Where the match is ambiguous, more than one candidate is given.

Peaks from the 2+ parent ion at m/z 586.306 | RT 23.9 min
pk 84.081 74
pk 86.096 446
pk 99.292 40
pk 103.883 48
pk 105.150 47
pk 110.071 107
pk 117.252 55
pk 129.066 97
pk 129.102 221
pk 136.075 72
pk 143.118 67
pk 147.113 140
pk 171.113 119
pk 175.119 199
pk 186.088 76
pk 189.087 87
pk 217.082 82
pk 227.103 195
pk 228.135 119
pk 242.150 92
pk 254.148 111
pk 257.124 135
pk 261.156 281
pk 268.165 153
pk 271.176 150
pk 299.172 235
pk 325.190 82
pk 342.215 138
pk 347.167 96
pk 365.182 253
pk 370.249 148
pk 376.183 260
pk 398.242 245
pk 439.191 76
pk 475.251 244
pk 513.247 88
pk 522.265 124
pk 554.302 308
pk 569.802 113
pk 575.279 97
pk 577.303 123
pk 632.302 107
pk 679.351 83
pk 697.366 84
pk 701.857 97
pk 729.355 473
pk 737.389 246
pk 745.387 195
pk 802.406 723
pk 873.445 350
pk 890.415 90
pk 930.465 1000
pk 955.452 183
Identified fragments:
| m/z | ion |
|---|---|
| 84.081 | imm(K-17) |
| 86.096 | imm(L/I) |
| 129.066 | b2 |
| 129.102 | y1-18 |
| 143.118 | int(GL-28) |
| 147.113 | y1 |
| 171.113 | int(GL) |
| 186.088 | int(GAG) |
| 228.135 | int(GLG) |
| 242.150 | b3 |
| 261.156 | y2 |
| 271.176 | a4 |
| 299.172 | b4 |
| 376.183 | y3 |
| 475.251 | y4 |
| 577.303 | p-18^2+ |
| 679.351 | b9-18 |
| 697.366 | b9 |
| 745.387 | y7 |
| 802.406 | y8 |
| 873.445 | y9 |
| 930.465 | y10 |
ID: AGLGAGGNVVDNK [0.99]
Modified residues: none
Chemical formula: C48H82N16O18
Bonds covered: 9 of 12
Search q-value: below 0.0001
Protein: non-specific serine/threonine protein kinase (CDPK9, A0A125YFH6)
Location: 146-158
Species: Toxoplasma gondii
Order not fixed by the main ion series: A1-G2, G7-V9

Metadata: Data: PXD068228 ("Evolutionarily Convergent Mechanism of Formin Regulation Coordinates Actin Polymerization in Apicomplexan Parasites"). The sample was obtained from Toxoplasma gondii ME49. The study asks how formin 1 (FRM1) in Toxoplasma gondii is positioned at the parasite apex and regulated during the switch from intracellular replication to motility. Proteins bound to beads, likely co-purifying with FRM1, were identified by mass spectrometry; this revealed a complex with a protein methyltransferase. The sample: strain: ME49; extract: in-gel tryptic digest. The proteins underwent trypsin digestion. Acquired on Orbitrap Eclipse.